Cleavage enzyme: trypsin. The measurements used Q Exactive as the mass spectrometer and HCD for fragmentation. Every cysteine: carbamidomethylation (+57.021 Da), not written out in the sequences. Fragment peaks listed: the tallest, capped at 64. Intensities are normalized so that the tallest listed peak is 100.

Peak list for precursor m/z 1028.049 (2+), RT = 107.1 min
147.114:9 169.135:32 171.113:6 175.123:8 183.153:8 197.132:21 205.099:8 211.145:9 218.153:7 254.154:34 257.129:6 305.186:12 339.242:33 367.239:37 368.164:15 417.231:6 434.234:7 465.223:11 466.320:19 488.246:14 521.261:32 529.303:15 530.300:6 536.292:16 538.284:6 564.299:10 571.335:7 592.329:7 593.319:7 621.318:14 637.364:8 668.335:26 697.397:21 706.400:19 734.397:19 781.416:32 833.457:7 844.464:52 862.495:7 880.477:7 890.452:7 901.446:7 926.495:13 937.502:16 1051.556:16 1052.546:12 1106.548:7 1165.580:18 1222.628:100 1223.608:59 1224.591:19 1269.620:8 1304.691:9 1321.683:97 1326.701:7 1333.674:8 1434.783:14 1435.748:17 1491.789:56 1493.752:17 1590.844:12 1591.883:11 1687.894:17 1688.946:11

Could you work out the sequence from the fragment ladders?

The precursor sits at m/z 1028.049 with charge 2+, so the neutral mass is 2054.083 Da.

y-ion ladder, read starting at the C-terminus, from H2O plus a proton (19.018):
y1 147.114: +128.096 = K
y2 218.153: +71.039 = A
y3 305.186: +87.033 = S
y4 434.234: +129.048 = E
y5 521.261: +87.027 = S
y6 668.335: +147.074 = F
y7 781.416: +113.081 = L/I
y8 880.477: +99.061 = V
y9 937.502: +57.025 = G
y10 1051.556: +114.054 = N
y11 1165.580: +114.024 = N
y ion 1321.683: +156.103 = a gap that may be R, or G + V (this step gives no order)
y ion 1434.783: +113.100 = L/I
y ion 1491.789: +57.006 = G
y ion 1590.844: +99.055 = V
y ion 1687.894: +97.050 = P
End of the y ladder to MH+: 367.20 = residues not identified by this step

b series read N-terminus first; origin at a proton (1.007):
b2 205.099: +204.092 = a gap that may be F + G (this step gives no order)
b3 368.164: +163.065 = Y
b4 465.223: +97.059 = P
b ion 621.318: +156.095 = a gap that may be R, or G + V (this step gives no order)
b ion 734.397: +113.079 = L/I
b ion 833.457: +99.060 = V

The complement of y 1165.580 lies 57.06 from b 833.457: G

Putting the steps together: {204.092}YPVGLVGNNGVLFSESAK. This is not a full sequence. Any L could be I.

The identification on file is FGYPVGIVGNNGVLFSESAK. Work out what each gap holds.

FG accounts for the 204.092 gap (calc. 204.090).
Peptide mass: 2054.047 Da (calculated).

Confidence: 99%
Fragment assignments:
m/z 147.114: y1
m/z 169.135: int(PV-CO)
m/z 171.113: int(GI)
m/z 197.132: int(PV)
m/z 205.099: b2
m/z 218.153: y2
m/z 254.154: int(PVG)
m/z 305.186: y3
m/z 367.239: int(PVGI)
m/z 368.164: b3
m/z 434.234: y4
m/z 465.223: b4
m/z 521.261: y5
m/z 621.318: b6
m/z 668.335: y6
m/z 706.400: a7
m/z 734.397: b7
m/z 781.416: y7
m/z 833.457: b8
m/z 844.464: y17 2+
m/z 880.477: y8
m/z 937.502: y9
m/z 1051.556: y10
m/z 1165.580: y11
m/z 1222.628: y12
m/z 1321.683: y13
m/z 1434.783: y14
m/z 1491.789: y15
m/z 1590.844: y16
m/z 1687.894: y17